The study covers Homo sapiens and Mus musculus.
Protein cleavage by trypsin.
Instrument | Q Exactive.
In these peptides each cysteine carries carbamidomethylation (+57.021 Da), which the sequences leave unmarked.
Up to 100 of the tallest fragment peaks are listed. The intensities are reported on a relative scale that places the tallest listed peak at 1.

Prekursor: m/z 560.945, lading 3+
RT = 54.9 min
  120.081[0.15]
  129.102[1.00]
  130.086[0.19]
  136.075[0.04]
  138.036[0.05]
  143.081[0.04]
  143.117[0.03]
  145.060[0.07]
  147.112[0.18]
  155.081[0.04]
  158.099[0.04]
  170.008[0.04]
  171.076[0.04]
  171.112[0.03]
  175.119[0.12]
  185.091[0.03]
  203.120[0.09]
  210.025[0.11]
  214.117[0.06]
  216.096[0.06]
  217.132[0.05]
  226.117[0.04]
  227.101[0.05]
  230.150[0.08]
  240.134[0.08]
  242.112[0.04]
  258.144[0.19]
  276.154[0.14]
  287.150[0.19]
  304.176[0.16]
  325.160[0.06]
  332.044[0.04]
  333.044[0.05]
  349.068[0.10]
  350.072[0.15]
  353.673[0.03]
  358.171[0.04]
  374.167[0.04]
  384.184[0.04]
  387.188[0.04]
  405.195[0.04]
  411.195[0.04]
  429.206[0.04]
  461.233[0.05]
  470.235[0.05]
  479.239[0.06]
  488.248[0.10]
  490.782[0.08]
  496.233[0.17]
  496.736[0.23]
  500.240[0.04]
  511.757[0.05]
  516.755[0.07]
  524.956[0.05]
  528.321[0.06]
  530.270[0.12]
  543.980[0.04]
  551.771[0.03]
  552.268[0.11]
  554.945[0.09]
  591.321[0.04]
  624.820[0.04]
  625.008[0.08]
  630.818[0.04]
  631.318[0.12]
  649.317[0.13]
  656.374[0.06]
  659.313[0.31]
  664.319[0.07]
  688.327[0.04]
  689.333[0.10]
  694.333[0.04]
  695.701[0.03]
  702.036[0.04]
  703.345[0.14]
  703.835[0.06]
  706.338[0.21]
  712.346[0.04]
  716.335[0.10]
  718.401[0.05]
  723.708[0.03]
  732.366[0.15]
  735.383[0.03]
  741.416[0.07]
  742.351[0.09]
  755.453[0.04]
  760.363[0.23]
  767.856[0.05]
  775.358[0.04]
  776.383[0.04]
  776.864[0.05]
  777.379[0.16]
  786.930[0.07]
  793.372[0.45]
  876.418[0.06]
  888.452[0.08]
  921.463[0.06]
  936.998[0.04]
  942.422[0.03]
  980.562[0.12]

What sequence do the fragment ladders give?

Precursor m/z 560.945 at 3+ works out to 1679.813 Da neutral mass.

In the y series, reading runs from the C-terminus and begins at water plus a proton (19.018):
y1 147.112: +128.094 = K
y2 276.154: +129.042 = E
y3 405.195: +129.041 = E
y4 552.268: +147.073 = F
y5 649.317: +97.049 = P
y6 706.338: +57.021 = G
y7 793.372: +87.034 = S
y8 921.463: +128.091 = K
From: last y ion; to: whole peptide (MH+); difference: 759.36 = a gap (residues unknown)

b series, read from the N-terminus, starting from a proton (1.007):
b2 304.176: +303.169 = a gap that fits F + R (order open)
b4 530.270: +226.094 = a gap that fits E + P (order open)
b5 659.313: +129.043 = E
b6 760.363: +101.050 = T
b7 888.452: +128.089 = K

From these steps alone: <303.169><226.094>ETKSGPFEEK.

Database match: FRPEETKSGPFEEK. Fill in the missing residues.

FR accounts for the 303.169 gap (calc. 303.170).
PE accounts for the 226.094 gap (calc. 226.095).
Total: 1679.816 Da calculated, 1679.813 Da from the precursor.

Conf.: confident, 99%
Ion assignments: 129.102 = y1-H2O+; 793.372 = y7+; 659.313 = b5+; 760.363 = b6+; 706.338 = y6+; 130.086 = y1-NH3+; 287.150 = b2-NH3+; 258.144 = y2-H2O+; 147.112 = y1+; 304.176 = b2+; 120.081 = imm. F; 732.366 = a6+; 703.345 = b12++; 276.154 = y2+; 649.317 = y5+; 631.318 = a5+; 530.270 = b4+; 552.268 = y4+; 689.333 = y12++; 488.248 = b8++; 742.351 = b6-H2O+; 554.945 = precursor-H2O+++; 888.452 = b7+; 230.150 = int. TK; 145.060 = int. SG; 516.755 = b9++; 325.160 = y5++; 921.463 = y8+; 479.239 = b8-H2O++; 511.757 = y9++; 767.856 = b13++; 461.233 = y8++; 227.101 = int. PE; 775.358 = y7-H2O+; 155.081 = int. GP; 688.327 = y6-H2O+; 694.333 = b12-H2O++; 387.188 = y3-H2O+; 242.112 = int. SGP; 374.167 = int. PFE; 405.195 = y3+; 353.673 = y6++